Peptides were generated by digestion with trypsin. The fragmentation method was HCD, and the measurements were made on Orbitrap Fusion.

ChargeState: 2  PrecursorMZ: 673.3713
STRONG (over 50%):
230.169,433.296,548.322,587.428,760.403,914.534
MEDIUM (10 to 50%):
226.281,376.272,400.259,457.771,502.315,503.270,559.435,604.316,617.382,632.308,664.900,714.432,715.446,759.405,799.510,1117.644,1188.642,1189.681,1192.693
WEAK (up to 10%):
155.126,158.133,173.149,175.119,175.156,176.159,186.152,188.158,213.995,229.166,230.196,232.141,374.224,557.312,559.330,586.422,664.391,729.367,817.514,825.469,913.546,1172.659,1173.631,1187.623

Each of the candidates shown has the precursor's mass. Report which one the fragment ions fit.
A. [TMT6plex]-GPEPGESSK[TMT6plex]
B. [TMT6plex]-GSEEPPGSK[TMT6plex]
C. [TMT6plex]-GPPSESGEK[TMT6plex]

B
b and y ions with a match: 1 for A, 7 for B and 1 for C.

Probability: 0.95
Peak annotations:
m/z 230.17: intact tag
m/z 374.22: b2
m/z 376.27: y1
m/z 502.32: y3-H2O
m/z 503.27: b3
m/z 604.32: a4
m/z 617.38: y4
m/z 632.31: b4
m/z 714.43: y5
m/z 729.37: b5
m/z 825.47: y6-H2O